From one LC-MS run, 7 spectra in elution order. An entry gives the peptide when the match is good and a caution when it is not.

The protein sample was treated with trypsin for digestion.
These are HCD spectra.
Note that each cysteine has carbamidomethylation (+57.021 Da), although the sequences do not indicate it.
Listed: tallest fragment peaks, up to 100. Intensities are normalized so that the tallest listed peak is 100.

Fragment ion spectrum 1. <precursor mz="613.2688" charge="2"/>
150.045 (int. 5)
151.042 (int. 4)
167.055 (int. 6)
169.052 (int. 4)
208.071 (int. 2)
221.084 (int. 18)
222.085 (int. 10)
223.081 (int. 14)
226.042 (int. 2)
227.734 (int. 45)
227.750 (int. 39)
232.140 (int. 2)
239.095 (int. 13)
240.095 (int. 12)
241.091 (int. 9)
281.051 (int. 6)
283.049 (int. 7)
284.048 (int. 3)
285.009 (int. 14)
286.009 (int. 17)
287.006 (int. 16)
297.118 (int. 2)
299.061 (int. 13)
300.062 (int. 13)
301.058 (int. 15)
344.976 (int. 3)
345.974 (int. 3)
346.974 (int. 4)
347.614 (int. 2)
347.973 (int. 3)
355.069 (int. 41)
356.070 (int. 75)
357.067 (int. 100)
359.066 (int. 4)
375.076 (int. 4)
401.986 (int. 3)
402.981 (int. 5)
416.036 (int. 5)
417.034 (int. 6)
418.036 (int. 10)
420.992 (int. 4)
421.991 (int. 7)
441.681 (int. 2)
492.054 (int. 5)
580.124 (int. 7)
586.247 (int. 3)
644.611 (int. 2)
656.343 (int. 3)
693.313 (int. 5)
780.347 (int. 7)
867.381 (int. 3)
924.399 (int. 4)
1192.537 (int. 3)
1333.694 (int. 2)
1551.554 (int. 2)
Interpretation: ETAGSSGSTSEGR (0.90)
Matched intensity: 3%
Peak annotations:
* 232.140 = y2
* 693.313 = y7
* 780.347 = y8
* 867.381 = y9
* 924.399 = y10

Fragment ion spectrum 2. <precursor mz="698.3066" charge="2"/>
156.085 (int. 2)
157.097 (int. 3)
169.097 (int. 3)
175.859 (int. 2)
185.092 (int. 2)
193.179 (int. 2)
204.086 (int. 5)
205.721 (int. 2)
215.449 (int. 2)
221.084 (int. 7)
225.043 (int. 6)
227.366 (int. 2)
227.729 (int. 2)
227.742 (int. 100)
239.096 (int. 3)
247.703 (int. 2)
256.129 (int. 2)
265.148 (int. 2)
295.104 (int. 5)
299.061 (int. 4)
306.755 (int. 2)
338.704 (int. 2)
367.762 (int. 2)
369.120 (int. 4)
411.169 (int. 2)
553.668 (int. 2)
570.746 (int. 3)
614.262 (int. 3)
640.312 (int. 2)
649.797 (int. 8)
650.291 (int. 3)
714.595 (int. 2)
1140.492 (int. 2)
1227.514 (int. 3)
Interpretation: APSPSESSASCTSK (0.60)
Peak annotations:
* 169.097 = b2
* 256.129 = b3
* 570.746 = y11^2+
* 614.262 = y12^2+
* 1140.492 = y11
* 1227.514 = y12

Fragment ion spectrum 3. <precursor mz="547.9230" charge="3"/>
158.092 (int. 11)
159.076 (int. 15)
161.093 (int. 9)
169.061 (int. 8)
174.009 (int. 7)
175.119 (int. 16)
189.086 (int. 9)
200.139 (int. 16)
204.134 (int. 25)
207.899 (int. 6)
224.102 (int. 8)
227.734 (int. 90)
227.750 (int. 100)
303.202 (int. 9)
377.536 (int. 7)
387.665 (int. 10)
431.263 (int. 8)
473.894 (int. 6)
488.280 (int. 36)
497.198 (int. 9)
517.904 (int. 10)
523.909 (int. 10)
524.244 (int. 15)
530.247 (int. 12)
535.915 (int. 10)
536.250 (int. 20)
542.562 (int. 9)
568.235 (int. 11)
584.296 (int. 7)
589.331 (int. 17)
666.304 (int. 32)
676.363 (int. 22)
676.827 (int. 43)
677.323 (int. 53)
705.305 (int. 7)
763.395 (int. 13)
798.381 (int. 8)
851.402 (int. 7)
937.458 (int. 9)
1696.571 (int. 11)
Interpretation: EGTGSTATSSSSTGGAVGK (0.90)
Matched intensity: 23%
Peak annotations:
* 159.076 = a2
* 169.061 = b2-18
* 204.134 = y2
* 303.202 = y3
* 431.263 = y5
* 488.280 = y6
* 589.331 = y7
* 676.363 = y8
* 705.305 = b8
* 763.395 = y9
* 937.458 = y11

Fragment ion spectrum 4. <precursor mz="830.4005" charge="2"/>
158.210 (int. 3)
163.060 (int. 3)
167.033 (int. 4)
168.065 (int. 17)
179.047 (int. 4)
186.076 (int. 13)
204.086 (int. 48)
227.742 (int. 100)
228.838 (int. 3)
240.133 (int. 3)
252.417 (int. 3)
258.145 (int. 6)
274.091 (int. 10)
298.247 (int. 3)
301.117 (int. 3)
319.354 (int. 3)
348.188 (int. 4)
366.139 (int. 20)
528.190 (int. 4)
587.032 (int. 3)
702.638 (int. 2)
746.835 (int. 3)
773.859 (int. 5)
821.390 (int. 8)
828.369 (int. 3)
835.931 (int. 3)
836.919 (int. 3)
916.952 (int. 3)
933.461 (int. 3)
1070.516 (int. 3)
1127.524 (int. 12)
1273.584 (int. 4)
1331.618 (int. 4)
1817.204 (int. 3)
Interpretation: LGSASSSHTNIQESNK (0.90)
Matched intensity: 11%
Peak annotations:
* 240.133 = b3-18
* 258.145 = b3
* 348.188 = y3
* 773.859 = y15^2+
* 821.390 = precursor-18^2+
* 933.461 = y8
* 1070.516 = y9
* 1331.618 = y12

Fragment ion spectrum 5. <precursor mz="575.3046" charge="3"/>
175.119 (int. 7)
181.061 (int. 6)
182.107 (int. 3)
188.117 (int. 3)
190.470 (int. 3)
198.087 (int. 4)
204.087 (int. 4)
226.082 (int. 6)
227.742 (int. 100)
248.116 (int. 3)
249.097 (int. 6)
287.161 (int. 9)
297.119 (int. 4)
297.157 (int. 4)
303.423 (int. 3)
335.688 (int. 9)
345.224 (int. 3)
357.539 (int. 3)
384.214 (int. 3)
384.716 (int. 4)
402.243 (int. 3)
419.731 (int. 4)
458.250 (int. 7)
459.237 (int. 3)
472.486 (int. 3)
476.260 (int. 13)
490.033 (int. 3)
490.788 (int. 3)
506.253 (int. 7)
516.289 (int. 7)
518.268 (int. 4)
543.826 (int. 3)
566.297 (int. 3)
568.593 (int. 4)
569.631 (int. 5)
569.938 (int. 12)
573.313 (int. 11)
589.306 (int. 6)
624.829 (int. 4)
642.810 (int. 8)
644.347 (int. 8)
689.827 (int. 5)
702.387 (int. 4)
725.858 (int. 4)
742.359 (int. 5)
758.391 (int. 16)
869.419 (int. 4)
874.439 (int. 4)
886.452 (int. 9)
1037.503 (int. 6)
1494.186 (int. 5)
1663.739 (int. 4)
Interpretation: QHPLPPPAQNQNQVR (0.99)
Matched intensity: 39%
Peak annotations:
* 175.119 = y1
* 248.116 = b2-18
* 249.097 = b2-17
* 287.161 = b5^2+
* 297.157 = internal-PAQ
* 335.688 = b6^2+
* 384.214 = b7^2+
* 402.243 = y3
* 419.731 = b8^2+
* 458.250 = b4-18
* 459.237 = b4-17
* 476.260 = b4
* 516.289 = y4
* 569.631 = precursor-17^3+
* 573.313 = b5
* 624.829 = y11^2+
* 644.347 = y5
* 725.858 = b13^2+
* 758.391 = y6
* 869.419 = y7-17
* 886.452 = y7
* 1037.503 = y9-17
Likely interfering peptide: QNAQCLHGDIAQSQR [z=3] - y4 518.268, y5 589.306, y6 702.387, y8 874.439

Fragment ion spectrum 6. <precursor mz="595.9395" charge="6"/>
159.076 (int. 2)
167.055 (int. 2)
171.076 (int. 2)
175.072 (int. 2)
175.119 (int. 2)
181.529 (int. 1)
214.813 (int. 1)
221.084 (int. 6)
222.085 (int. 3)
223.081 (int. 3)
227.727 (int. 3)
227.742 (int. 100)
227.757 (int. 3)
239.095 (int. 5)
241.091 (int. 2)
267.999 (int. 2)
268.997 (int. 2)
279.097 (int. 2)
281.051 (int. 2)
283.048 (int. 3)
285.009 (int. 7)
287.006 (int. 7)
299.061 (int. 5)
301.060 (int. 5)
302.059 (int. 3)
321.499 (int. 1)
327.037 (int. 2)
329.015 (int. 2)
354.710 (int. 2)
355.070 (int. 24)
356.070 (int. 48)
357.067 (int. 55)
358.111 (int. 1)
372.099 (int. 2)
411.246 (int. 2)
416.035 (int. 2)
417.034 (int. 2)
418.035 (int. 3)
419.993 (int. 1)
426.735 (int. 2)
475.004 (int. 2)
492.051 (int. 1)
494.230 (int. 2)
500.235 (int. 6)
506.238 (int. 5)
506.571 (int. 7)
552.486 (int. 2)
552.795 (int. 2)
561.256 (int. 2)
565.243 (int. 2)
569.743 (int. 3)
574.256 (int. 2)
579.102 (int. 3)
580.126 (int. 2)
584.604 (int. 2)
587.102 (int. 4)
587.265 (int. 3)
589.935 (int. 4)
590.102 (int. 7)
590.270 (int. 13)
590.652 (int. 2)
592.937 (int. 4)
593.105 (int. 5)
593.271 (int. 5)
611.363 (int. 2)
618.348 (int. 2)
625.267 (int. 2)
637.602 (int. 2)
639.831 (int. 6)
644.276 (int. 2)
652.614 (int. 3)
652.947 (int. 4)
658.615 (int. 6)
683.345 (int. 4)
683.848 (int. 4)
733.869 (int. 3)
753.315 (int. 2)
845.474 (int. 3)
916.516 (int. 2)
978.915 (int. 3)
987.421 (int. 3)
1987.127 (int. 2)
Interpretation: EQHQHSDLDSNQTHSAGTMTSSSSTANIDDLKK (0.90)
Matched intensity: 11%
Peak annotations:
* 552.795 = y10^2+
* 592.937 = precursor-18^6+
* 593.105 = precursor-17^6+
* 593.271 = precursor-17^6+ isotope
* 618.348 = y5
* 639.831 = y12^2+
* 658.615 = b18^3+
* 683.345 = y13^2+
* 683.848 = y13^2+ isotope
* 733.869 = y14^2+
* 845.474 = y7
* 916.516 = y8
* 978.915 = b18-17^2+
* 987.421 = b18^2+

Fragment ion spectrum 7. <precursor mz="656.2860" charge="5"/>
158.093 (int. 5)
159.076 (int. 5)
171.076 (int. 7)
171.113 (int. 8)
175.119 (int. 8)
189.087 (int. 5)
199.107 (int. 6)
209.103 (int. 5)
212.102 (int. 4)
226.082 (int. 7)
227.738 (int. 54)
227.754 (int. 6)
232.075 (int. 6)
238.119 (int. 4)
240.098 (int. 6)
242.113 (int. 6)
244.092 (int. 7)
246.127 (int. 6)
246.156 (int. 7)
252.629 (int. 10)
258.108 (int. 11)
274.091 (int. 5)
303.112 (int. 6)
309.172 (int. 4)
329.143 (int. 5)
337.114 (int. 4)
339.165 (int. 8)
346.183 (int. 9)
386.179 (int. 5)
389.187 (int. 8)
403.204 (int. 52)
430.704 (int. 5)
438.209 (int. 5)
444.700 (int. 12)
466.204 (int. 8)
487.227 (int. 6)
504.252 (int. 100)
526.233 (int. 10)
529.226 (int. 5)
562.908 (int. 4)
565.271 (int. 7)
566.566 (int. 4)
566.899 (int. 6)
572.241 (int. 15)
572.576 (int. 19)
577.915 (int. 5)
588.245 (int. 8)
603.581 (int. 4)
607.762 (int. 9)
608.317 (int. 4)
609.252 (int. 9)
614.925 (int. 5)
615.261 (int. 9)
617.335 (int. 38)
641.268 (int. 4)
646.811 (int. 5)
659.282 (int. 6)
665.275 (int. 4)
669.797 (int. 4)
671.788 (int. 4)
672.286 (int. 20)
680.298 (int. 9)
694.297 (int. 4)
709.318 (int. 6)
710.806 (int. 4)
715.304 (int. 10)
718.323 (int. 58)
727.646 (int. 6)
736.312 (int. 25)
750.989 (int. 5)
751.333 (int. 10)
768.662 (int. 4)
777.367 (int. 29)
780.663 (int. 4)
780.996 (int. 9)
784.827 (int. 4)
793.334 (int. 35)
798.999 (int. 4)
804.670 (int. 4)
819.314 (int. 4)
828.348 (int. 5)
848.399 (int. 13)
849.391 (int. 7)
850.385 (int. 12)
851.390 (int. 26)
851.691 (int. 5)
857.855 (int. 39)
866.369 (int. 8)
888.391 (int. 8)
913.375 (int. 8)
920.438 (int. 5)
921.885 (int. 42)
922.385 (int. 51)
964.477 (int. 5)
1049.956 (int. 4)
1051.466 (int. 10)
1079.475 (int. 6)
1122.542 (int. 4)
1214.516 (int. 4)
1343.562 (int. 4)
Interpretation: AADAHVDAHYYEQNEQPTGTCAACITGGNR (0.99)
Matched intensity: 72%
Peak annotations:
* 158.093 = y1-17
* 159.076 = internal-TG
* 171.113 = internal-PT-28
* 175.119 = y1
* 199.107 = internal-PT
* 209.103 = internal-AH
* 226.082 = internal-NE-18
* 232.075 = internal-CA
* 240.098 = b3-18
* 244.092 = internal-NE
* 252.629 = y5^2+
* 258.108 = b3
* 303.112 = internal-CAA
* 309.172 = y6^2+
* 329.143 = b4
* 346.183 = y3
* 386.179 = y4-17
* 389.187 = y7^2+
* 403.204 = y4
* 438.209 = a5
* 444.700 = b9^2+
* 466.204 = b5
* 487.227 = y5-17
* 504.252 = y5
* 526.233 = b10^2+
* 529.226 = b14^3+
* 565.271 = b6
* 572.241 = b15^3+
* 572.576 = b15^3+ isotope
* 588.245 = internal-PTGTCA
* 607.762 = b11^2+
* 614.925 = b16^3+
* 615.261 = b16^3+ isotope
* 617.335 = y6
* 669.797 = y13^2+
* 672.286 = b12^2+
* 680.298 = b7
* 709.318 = y14-18^2+
* 718.323 = y14^2+
* 736.312 = b13^2+
* 751.333 = b8
* 777.367 = y7
* 784.827 = b14-17^2+
* 793.334 = b14^2+
* 848.399 = y8
* 857.855 = b15^2+
* 888.391 = b9
* 913.375 = b16-17^2+
* 921.885 = b16^2+
* 922.385 = b16^2+ isotope
* 1051.466 = b10
* 1079.475 = y10
* 1214.516 = b11
* 1343.562 = b12